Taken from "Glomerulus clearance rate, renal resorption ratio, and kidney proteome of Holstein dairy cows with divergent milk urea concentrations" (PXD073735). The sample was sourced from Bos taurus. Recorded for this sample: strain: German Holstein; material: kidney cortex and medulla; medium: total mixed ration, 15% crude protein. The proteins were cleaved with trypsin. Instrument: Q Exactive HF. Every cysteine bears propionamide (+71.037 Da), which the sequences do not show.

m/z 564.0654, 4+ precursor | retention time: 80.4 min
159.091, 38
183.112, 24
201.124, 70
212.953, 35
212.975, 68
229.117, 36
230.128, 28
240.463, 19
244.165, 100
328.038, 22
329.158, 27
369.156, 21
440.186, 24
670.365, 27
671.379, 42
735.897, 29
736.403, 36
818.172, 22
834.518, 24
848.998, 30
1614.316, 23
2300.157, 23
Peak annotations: 244.165 [y2]; 834.518 [y7]; 671.379 [y12++]; 735.897 [y13++]; 848.998 [y15++]; 229.117 [b2]; 670.365 [b6]; 201.124 [a2]; 329.158 [int WAA]; 159.091 [immonium W]; 736.403 [y13++ iso1]
Candidate sequences:
* VEWAALLEAADHLHLIQVPK [very likely, 90%]
Calculated monoisotopic mass: 2252.2317 Da | Error: +0.3 ppm | Intensity explained: 60% | Bond coverage: 7 of 19 | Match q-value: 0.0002